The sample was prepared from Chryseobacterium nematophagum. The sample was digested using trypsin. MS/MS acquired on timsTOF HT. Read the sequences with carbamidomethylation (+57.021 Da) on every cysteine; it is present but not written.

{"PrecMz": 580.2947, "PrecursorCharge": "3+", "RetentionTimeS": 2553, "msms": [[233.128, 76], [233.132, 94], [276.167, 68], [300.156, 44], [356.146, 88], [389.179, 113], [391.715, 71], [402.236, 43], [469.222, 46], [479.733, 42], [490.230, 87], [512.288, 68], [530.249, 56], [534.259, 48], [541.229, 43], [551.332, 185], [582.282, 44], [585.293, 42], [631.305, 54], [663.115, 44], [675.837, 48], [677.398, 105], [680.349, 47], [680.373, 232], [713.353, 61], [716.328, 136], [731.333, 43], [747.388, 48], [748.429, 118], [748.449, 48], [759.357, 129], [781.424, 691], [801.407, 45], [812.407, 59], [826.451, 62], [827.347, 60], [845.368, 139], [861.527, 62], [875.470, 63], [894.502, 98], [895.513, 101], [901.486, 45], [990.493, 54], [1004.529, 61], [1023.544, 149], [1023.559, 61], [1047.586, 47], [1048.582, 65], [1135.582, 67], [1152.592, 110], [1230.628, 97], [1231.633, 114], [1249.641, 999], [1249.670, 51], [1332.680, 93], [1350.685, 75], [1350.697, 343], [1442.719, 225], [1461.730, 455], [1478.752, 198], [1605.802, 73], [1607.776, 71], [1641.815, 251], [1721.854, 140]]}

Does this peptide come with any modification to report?
Nope.

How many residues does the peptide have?
The peptide is 14 residues long.

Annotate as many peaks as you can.
y2 +TR at 276.167 | y4 +KF at 551.332 | y5 +E at 680.373 | y6 +T at 781.424 | y7 +I at 894.502 | y8 +E at 1023.544 | y9 +E at 1152.592 | y10 +P at 1249.641 | y11 +T at 1350.685 | y12 +Q at 1478.752 | y13 +Y at 1641.815 | b3 +PYQ at 389.179 | b4 +T at 490.230 | b6 +PE at 716.328 | b7 +E at 845.368 | y10-H2O at 1231.633 | y11-H2O at 1332.680 | y12-NH3 at 1461.730 | y13-H2O^2 at 812.407 | b7-H2O at 827.347 | a2 at 233.128 | internal PEE at 356.146 | y7 iso1 at 895.513

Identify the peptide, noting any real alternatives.
PYQTPEEITEKFTR - 99%

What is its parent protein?
Dipeptidase (D1632_11860, A0A3M7L6U5), residues 336 to 349.

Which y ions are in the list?
y2, y4, y5, y6, y7, y8, y9, y10, y11, y12 and y13.